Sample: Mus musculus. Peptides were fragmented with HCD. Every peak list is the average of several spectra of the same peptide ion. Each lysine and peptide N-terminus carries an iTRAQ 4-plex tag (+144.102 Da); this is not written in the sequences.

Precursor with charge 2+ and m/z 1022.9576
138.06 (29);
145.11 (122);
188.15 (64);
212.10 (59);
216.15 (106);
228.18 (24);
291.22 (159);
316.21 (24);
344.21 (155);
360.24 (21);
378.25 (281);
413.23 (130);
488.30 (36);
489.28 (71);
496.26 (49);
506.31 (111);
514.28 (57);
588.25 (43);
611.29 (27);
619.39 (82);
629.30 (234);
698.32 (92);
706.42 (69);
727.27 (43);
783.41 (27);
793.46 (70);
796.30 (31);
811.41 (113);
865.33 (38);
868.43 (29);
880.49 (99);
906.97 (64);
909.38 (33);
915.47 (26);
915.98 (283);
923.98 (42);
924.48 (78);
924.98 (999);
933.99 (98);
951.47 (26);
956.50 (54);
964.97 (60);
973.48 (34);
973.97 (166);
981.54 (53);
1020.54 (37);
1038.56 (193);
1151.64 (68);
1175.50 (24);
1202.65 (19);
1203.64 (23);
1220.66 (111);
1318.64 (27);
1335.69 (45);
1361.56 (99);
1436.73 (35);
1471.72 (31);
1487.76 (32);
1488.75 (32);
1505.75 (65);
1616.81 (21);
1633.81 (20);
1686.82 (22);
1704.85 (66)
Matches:
  AQS(+79.97)TDS(+79.97)LGTSSSLQSK, probability 98%
Bond coverage: 13 of 15 | From protein: Rab GTPase-binding effector protein 1 (Rabep1, O35551) | Position in protein: 405-420 | Residues the ladder does not order: S3-D5
Ion assignments: y2 at 378.25 | b5-H3PO4 at 629.30 | y9 at 1038.56 | parent-H3PO4++ at 973.97 | y1 at 291.22 | b2 at 344.21 | b3-H3PO4 at 413.23 | intact tag at 145.11 | y11-H3PO4 at 1220.66 | y3 at 506.31 | b1 at 216.15 | y7 at 880.49 | y4 at 619.39 | y3-NH3 at 489.28 | y6 at 793.46 | y5 at 706.42 | y10 at 1151.64 | a1 at 188.15 | b4-H3PO4 at 514.28 | y8 at 981.54 | y12-H3PO4 at 1335.69 | b5 at 727.27 | y9-H2O at 1020.54 | y3-H2O at 488.30 | y13-H3PO4 at 1436.73 | b7-H3PO4 at 909.38 | b6-H3PO4 at 796.30 | y11 at 1318.64 | a2 at 316.21 | y2-H2O at 360.24